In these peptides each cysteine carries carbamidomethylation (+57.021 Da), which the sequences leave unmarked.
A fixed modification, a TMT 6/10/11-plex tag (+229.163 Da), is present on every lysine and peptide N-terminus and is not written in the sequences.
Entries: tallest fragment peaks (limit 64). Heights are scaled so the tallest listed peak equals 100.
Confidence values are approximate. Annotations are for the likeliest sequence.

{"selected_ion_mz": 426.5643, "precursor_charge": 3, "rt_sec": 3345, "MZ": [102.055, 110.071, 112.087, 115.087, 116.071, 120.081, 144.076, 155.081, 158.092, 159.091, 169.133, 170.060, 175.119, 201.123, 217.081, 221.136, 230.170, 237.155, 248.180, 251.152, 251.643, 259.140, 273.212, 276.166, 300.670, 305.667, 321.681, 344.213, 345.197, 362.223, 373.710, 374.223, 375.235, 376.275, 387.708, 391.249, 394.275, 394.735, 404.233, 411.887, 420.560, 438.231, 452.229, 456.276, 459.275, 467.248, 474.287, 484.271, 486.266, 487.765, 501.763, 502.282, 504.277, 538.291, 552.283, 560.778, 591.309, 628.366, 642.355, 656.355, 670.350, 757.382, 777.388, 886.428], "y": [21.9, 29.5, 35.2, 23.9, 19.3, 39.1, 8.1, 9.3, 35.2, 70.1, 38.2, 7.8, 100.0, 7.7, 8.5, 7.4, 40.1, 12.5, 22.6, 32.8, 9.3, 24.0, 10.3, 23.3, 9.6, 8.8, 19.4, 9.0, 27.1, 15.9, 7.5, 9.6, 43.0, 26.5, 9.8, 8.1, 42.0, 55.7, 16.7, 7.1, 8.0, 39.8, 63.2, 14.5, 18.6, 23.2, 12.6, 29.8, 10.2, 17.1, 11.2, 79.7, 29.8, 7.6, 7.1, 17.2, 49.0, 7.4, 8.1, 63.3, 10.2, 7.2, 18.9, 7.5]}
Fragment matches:
  102.055 imm. E
  112.087 imm. R-NH3
  158.092 y1-NH3
  159.091 imm. W
  175.119 y1
  201.123 internal VT
  217.081 internal SE
  230.170 whole tag
  251.152 b2 2+
  259.140 y2-NH3
  276.166 y2
  345.197 b1
  375.235 y3
  387.708 b4 2+
  420.560 parent-H2O 3+
  452.229 b5 2+
  467.248 y7 2+
  484.271 b2-NH3
  486.266 y4-H2O
  501.763 b6 2+
  504.277 y4
  552.283 b7 2+
  591.309 y5
  670.350 b3-NH3
  757.382 b4-NH3
  777.388 y6
  886.428 b5-NH3
ID: DRWSEVTR, high
Modifications: only the fixed ones
Molecular formula: C52[13C]4H89N16[15N]O17
Backbone bonds with an ion: 7 of 7
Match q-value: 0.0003
Protein: Kinesin family member 13B (Kif13b, A0A286YCV9)
Protein positions: 980-987
Taxon: Mus musculus
Observed mass: 1276.671 Da

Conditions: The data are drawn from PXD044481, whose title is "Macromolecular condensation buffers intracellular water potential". Sample: Mus musculus. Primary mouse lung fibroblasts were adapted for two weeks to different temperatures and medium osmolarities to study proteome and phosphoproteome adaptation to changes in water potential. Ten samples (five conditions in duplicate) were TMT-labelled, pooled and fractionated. Protease for the digest: trypsin. Instrument: Q Exactive, HCD.